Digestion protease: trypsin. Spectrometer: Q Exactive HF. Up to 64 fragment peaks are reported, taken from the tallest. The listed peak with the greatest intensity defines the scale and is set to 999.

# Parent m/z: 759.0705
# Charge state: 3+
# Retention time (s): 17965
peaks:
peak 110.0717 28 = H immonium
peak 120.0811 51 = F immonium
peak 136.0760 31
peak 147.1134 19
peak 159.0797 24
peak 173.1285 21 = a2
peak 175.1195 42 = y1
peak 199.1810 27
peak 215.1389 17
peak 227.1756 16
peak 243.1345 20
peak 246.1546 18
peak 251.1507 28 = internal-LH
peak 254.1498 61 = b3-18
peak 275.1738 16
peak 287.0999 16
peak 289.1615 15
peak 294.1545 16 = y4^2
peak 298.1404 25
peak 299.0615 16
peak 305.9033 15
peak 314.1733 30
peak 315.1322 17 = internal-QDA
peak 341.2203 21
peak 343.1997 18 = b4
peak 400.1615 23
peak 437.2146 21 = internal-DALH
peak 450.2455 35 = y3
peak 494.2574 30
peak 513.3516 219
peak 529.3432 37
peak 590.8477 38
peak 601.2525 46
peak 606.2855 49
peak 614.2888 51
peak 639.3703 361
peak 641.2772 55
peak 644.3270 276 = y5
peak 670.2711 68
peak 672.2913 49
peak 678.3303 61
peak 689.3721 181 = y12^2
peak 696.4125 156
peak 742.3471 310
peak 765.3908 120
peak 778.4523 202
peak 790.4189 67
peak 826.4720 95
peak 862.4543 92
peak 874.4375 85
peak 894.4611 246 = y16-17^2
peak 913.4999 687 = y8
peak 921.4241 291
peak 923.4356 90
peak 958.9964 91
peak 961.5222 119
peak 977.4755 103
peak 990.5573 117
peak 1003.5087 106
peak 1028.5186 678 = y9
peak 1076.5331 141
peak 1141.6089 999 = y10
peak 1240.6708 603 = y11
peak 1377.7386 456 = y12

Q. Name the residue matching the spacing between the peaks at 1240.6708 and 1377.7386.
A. Difference 137.0678, in line with histidine (H) (residue mass 137.0589).

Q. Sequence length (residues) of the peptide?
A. Its length is 21 residues.

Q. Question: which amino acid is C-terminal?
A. Arginine, i.e. R.

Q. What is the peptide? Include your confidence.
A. LSAAQQDALHVIDGLVGHFQR
Est. probability: 0.99

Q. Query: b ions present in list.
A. b4.

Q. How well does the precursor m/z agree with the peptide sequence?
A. Theoretical m/z 759.0696; mass error +1.2 ppm.

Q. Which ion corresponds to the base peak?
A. m/z 1141.6089 represents y10, namely the last 10 residues (IDGLVGHFQR), charge 1+.

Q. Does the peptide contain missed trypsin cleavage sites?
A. None present.